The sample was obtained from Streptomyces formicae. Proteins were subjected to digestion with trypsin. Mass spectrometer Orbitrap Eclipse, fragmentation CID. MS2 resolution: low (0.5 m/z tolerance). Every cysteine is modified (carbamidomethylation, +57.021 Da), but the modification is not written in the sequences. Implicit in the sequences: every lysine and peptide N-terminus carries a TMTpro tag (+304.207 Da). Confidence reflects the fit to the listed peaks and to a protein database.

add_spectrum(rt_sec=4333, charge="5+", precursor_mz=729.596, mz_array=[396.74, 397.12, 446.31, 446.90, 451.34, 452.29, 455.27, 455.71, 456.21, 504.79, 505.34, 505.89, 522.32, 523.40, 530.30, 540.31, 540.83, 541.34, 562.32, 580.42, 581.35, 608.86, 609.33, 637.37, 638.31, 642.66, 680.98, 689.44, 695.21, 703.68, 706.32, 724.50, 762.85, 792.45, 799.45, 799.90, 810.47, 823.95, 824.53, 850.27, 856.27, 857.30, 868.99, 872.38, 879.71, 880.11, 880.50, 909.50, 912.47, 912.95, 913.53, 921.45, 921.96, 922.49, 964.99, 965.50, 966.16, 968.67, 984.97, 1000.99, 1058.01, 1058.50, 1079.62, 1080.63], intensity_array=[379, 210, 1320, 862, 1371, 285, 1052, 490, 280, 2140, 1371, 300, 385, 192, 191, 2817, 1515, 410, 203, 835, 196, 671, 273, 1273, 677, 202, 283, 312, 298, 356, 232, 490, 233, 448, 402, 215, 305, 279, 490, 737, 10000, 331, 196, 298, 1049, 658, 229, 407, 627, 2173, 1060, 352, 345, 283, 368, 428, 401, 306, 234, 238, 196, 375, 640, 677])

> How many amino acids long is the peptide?
27 residues.

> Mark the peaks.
[(451.34, "y1"), (580.42, "y2"), (637.37, "y3"), (724.50, "y4"), (856.27, "y19+++"), (879.71, "y20+++"), (912.95, "y21+++"), (810.47, "b5"), (909.50, "b6"), (455.27, "b6++"), (504.79, "b7++"), (1079.62, "b8"), (540.31, "b8++"), (792.45, "b5-H2O"), (452.29, "y1 M+1"), (581.35, "y2 M+1"), (638.31, "y3 M+1")]

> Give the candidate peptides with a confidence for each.
AADFTVVAPPTDDKTPPETSATVSGEK [firm, 99%]

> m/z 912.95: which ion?
The ion at m/z 912.95 is y21+++, corresponding to the last 21 residues (VAPPTDDKTPPETSATVSGEK), charge 3+.

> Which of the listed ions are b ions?
b5, b6, b7 and b8.